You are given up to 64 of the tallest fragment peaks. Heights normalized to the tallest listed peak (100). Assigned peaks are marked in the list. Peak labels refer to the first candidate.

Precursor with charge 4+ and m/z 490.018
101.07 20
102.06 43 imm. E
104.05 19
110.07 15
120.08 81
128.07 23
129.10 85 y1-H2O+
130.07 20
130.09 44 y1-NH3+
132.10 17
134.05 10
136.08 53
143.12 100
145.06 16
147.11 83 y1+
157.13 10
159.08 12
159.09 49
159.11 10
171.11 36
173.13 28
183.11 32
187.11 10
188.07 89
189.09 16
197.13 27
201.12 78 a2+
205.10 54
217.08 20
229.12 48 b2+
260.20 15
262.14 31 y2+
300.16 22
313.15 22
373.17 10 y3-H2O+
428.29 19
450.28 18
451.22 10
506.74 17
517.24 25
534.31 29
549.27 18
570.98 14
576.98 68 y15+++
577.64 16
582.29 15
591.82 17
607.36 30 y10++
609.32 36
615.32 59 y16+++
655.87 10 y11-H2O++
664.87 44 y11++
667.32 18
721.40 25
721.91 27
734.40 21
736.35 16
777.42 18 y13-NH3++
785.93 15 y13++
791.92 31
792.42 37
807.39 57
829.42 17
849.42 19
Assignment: LDGTEIN[Deamidated]GRNIRLIEDK
P(correct): 98%
Also possible: none
Chemical formula: C82H141N25O30; Intensity explained: 33%; Bonds covered: 7 of 16; Protein: Serine/arginine-rich splicing factor 6 (SRSF6, Q13247); Position in protein: 166-182; Neutral mass: 1956.043 Da; Order not shown by the fragments: G3-T4, E5-I6, G8-E15

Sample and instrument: In terms of species, the sample is from Homo sapiens. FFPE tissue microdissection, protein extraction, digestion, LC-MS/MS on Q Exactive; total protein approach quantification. The sample: material: colorectal tissue, microdissected cells (FFPE); clinical group: normal mucosa. The protease used was trypsin. Fragmentation type: HCD.